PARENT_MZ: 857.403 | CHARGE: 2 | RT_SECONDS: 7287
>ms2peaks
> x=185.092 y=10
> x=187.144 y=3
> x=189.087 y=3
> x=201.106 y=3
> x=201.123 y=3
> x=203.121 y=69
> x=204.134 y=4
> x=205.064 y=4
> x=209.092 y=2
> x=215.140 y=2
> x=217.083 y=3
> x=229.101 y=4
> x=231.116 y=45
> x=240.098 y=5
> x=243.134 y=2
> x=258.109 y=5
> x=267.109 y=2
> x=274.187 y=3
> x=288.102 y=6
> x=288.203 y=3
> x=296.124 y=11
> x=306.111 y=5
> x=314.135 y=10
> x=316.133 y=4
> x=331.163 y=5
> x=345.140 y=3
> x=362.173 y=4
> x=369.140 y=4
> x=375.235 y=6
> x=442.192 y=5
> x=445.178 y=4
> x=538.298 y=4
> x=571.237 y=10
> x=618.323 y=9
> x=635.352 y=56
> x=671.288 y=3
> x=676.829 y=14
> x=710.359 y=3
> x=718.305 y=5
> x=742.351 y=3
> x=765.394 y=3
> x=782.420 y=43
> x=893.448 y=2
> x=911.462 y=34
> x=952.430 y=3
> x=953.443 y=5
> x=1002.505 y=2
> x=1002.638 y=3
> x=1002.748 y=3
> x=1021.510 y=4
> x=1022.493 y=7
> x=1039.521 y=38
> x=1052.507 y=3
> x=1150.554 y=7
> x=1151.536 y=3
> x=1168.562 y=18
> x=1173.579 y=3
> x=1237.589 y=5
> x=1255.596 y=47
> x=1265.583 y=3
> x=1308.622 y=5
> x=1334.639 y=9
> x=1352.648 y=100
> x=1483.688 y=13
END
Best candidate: MVMPSEQEFPYTVR
Assignment confidence: 99%
Mods: none | Molecular formula: C76H116N18O23S2 | Calculated mass: 1712.7902 Da | Cleavages seen: 11 of 13 | Order not fixed by the main ion series: M1-V2, V13-R14
What each peak is: 185.092 -> internal PS, 189.087 -> internal SE-28, 201.106 -> internal MP-28, 201.123 -> internal TV, 203.121 -> a2, 217.083 -> internal SE, 229.101 -> internal MP, 231.116 -> b2, 240.098 -> internal EQ-18, 258.109 -> internal EQ, 274.187 -> y2, 296.124 -> internal PSE-18, 314.135 -> internal PSE, 316.133 -> internal MPS, 345.140 -> internal SEQ, 362.173 -> internal PYT, 375.235 -> y3, 442.192 -> internal PSEQ, 445.178 -> internal MPSE, 538.298 -> y4, 571.237 -> internal PSEQE, 618.323 -> y5-17, 635.352 -> y5, 676.829 -> y11(2+), 718.305 -> internal PSEQEF, 742.351 -> y12(2+), 765.394 -> y6-17, 782.420 -> y6, 893.448 -> y7-18, 911.462 -> y7, 1021.510 -> y8-18, 1022.493 -> y8-17, 1039.521 -> y8, 1150.554 -> y9-18, 1151.536 -> y9-17, 1168.562 -> y9, 1237.589 -> y10-18, 1255.596 -> y10, 1334.639 -> y11-18, 1352.648 -> y11, 1483.688 -> y12

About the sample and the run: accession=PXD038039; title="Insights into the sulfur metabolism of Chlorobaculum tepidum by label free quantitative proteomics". Organism: Chlorobaculum tepidum TLS. The peptides come from proteins digested with trypsin. The peptide ions were fragmented by HCD.